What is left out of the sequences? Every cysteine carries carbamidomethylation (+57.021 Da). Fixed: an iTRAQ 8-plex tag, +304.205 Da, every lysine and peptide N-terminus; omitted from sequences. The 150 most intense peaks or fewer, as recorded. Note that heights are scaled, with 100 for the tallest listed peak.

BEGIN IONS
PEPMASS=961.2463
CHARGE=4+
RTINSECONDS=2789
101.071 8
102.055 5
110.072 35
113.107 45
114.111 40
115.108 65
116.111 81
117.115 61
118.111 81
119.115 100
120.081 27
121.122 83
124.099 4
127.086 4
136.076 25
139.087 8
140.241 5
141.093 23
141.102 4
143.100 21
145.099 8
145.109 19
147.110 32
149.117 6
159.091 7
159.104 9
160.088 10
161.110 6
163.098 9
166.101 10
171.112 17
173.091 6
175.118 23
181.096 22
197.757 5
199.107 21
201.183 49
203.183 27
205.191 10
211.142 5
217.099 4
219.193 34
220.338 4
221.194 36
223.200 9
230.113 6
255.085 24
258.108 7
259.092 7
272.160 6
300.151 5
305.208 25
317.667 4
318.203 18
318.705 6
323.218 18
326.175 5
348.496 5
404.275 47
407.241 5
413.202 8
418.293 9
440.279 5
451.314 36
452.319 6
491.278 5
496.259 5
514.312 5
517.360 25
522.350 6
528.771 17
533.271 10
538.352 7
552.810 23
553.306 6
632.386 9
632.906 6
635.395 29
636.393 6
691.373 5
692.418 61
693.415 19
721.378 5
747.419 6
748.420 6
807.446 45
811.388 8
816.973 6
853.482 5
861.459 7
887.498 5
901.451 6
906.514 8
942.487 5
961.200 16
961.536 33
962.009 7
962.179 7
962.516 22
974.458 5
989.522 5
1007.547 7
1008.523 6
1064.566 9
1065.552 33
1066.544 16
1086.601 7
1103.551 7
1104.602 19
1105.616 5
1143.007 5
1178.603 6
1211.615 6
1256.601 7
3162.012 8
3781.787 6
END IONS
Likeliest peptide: VIN(deam)DNFGLAEGLMTTVHSMTATQPTVDGPSK with an M+1 precursor (prob. 90%)
Mods: deamidation on N3
Elemental formula: C152[13C]14H270N42[15N]2O55S2
Monoisotopic mass: 3839.9535 Da
Bonds covered: 16 of 30
From protein: Glyceraldehyde-3-phosphate dehydrogenase (MAE_34890, B0JMM6)
Assigned peaks: 451.314 = y(1) | 538.352 = y(2) | 635.395 = y(3) | 318.203 = y(3)++ | 692.418 = y(4) | 807.446 = y(5) | 906.514 = y(6) | 1007.547 = y(7) | 1104.602 = y(8) | 552.810 = y(8)++ | 721.378 = y(18)+++ | 404.275 = b(1) | 517.360 = b(2) | 632.386 = b(3) | 747.419 = b(4) | 861.459 = b(5) | 1008.523 = b(6) | 1065.552 = b(7) | 1086.601 = y(8)-H2O | 258.108 = AEG internal | 300.151 = EGL internal | 413.202 = PTVD internal | 101.071 = immonium Q | 102.055 = immonium E | 110.072 = immonium H | 305.208 = whole tag | 113.107 = reporter ion | 114.111 = reporter ion | 115.108 = reporter ion | 116.111 = reporter ion | 117.115 = reporter ion | 118.111 = reporter ion | 119.115 = reporter ion | 121.122 = reporter ion | 318.705 = y(3)++ iso1 | 452.319 = y(1) iso1 | 636.393 = y(3) iso1 | 693.415 = y(4) iso1 | 748.420 = b(4) iso1

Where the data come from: Derived from Microcystis aeruginosa. Cells ground in liquid nitrogen, TCA/acetone precipitation, SDT lysis, FASP trypsin digestion, 8-plex iTRAQ labelling, pooled, SCX fractionation into 15 fractions, C18 nanoLC-MS/MS (60 min) on Q Exactive, positive mode, top-10 HCD. The proteins underwent trypsin digestion. Instrument used: Q Exactive HF. Fragmentation used: HCD.